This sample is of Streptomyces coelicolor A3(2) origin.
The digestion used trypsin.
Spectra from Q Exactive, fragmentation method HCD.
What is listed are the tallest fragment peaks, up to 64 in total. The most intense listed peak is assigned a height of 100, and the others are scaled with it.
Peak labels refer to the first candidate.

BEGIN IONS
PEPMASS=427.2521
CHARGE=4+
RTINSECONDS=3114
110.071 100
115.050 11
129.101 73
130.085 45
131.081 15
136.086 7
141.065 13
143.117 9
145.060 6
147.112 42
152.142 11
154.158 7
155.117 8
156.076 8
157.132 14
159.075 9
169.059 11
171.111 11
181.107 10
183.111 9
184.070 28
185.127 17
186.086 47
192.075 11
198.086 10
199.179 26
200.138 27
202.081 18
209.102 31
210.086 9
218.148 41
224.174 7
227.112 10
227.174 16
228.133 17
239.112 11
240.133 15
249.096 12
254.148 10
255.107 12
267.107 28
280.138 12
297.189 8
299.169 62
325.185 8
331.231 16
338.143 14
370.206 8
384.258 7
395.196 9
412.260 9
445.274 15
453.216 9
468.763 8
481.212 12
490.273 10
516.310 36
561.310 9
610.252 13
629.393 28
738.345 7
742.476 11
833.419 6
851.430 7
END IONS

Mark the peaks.
y1 = 147.112, y2 = 218.148, y3 = 331.231, y4 = 445.274, y5 = 516.310, y6 = 629.393, y7 = 742.476, b2 = 171.111, b3 = 228.133, b9 = 851.430, y1-H2O = 129.101, y1-NH3 = 130.085, b9-H2O = 833.419, a2 = 143.117, a3 = 200.138, internal GGS-H2O = 184.070, internal GGS = 202.081, internal AAH = 280.138, internal LAN = 299.169, internal AHE = 338.143, internal ANLA = 370.206, imm H = 110.071

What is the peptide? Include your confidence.
LGGSAAHEKLLLANLAK [very high, 99%]

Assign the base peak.
The peak at m/z 110.071 is the ion imm H, which here means the immonium ion of histidine.

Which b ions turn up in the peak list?
b2, b3 and b9.

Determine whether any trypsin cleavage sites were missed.
1 skipped, after K9.